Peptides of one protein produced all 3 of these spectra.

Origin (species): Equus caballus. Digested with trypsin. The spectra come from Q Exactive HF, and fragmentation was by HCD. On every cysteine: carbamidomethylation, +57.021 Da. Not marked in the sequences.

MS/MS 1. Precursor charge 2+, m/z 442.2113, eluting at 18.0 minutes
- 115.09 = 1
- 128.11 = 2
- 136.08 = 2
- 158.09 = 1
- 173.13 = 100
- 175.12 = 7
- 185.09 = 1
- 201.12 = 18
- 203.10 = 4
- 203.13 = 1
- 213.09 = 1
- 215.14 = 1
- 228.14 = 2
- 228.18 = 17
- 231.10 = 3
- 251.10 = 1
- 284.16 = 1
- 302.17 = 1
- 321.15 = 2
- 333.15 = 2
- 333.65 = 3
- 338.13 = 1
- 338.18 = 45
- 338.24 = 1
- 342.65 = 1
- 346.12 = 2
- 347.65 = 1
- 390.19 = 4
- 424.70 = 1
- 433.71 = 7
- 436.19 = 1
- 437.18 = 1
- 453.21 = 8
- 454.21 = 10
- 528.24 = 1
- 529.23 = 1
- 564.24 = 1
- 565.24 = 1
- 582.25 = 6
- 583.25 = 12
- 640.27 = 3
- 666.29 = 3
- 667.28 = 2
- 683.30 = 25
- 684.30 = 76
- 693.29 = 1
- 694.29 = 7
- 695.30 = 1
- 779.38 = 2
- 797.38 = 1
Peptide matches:
1) SLTEDYR (prob. 0.99)
Annotated peaks:
a2	173.13
y2	338.18
y5	683.30
b2	201.12
y3	453.21
y1	175.12
y4	582.25
internal-TE-CO	203.10
internal-TE	231.10
internal-TED	346.12
Y immonium	136.08
y2-NH3	321.15
y5-H2O(2+)	333.15
internal-TE-H2O	213.09
b3-H2O	284.16
b3	302.17
y1-NH3	158.09
y4-H2O	564.24
internal-LT	215.14

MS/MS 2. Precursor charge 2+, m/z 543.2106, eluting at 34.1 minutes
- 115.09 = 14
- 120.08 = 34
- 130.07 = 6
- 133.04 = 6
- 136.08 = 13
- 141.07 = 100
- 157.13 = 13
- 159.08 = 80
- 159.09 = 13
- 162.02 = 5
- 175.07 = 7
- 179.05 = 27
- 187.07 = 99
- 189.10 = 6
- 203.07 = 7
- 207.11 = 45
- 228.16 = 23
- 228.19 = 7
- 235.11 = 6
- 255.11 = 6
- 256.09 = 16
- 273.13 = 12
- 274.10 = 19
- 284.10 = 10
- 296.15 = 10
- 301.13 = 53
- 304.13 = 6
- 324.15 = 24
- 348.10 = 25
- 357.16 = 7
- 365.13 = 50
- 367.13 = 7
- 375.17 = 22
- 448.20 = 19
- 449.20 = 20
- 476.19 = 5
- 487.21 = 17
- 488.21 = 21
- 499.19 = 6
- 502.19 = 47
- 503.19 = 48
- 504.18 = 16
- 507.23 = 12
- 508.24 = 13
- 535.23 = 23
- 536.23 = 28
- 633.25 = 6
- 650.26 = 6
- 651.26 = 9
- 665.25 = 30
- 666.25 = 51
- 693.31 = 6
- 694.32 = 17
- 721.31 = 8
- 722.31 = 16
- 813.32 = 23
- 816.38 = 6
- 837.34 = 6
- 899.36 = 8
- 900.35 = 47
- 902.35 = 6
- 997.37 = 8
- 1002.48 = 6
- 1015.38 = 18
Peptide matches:
1) ADSFYHWC (prob. 0.99)
Annotated peaks:
b2	187.07
a2	159.08
y2	365.13
y3	502.19
F immonium	120.08
y4	665.25
y1	179.05
internal-SFYH	535.23
internal-FYH	448.20
b3	274.10
internal-YHW	487.21
b3-H2O	256.09
W immonium	159.09
Y immonium	136.08
y6	899.36
C(cam) immonium	133.04

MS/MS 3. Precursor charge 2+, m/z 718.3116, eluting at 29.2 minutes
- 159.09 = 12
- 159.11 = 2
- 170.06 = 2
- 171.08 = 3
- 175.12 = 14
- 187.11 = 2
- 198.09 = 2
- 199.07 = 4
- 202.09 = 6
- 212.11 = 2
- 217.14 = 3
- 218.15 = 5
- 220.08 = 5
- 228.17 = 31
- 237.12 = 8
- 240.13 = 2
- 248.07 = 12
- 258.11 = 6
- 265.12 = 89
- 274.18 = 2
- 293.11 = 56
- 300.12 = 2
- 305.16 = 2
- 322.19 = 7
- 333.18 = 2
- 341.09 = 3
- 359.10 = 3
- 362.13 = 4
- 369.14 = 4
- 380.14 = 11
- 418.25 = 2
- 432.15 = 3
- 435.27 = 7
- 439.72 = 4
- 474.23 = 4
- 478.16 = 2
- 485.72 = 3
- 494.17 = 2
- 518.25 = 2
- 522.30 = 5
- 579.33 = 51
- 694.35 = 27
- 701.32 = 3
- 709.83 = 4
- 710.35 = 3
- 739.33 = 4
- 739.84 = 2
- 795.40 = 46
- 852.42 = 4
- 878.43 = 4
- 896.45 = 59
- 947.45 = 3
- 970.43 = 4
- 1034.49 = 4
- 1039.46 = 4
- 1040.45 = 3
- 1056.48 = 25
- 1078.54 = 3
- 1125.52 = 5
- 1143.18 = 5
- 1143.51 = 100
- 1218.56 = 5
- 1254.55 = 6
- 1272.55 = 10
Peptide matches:
1) YESCTTDGSLFR (prob. 0.99)
Annotated peaks:
y10	1143.51
a2	265.12
y8	896.45
b2	293.11
y5	579.33
y7	795.40
y6	694.35
y9	1056.48
y1	175.12
internal-SC	248.07
b3	380.14
y11	1272.55
y3	435.27
y2	322.19
y11-H2O	1254.55
internal-SC-CO	220.08
y4	522.30
b3-H2O	362.13
y9-NH3	1039.46
y8-H2O	878.43
y8-H2O(2+)	439.72
y3-NH3	418.25
y2-NH3	305.16

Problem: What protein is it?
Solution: Fibronectin type-II domain-containing protein (A0A3Q2HEG1).

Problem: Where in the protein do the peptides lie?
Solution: ADSFYHWC (73-80), SLTEDYR (81-87), YESCTTDGSLFR (112-123).

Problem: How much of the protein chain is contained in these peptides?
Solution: Out of 142 residues, 27; that is 19%.